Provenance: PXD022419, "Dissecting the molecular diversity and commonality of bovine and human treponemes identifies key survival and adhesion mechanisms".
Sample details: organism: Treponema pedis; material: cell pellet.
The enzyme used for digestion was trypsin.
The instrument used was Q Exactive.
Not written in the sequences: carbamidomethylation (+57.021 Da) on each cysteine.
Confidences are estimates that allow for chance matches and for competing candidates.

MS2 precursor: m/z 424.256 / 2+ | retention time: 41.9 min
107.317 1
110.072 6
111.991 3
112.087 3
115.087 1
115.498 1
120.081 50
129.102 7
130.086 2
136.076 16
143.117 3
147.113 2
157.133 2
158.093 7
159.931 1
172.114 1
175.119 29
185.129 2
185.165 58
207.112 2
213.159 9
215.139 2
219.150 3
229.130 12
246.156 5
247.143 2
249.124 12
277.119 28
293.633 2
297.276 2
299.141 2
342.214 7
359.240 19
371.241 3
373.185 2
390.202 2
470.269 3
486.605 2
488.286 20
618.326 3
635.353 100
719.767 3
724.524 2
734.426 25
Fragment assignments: [(112.09, "imm. R-NH3"), (120.08, "imm. F"), (157.13, "internal-IA-CO"), (158.09, "y1-NH3"), (175.12, "y1"), (185.13, "internal-IA"), (185.17, "a2"), (213.16, "b2"), (219.15, "internal-VF-CO"), (229.13, "y2-NH3"), (246.16, "y2"), (247.14, "internal-VF"), (249.12, "internal-FE-CO"), (277.12, "internal-FE"), (342.21, "b3-H2O"), (359.24, "y3"), (390.20, "internal-FEI"), (470.27, "y4-H2O"), (488.29, "y4"), (618.33, "y5-NH3"), (635.35, "y5"), (734.43, "y6")]
Peptide call: LVFEIAR - 0.65; IVFEIAR - 0.30
Leucine and isoleucine cannot be told apart here.
Precursor neutral mass: 846.497 Da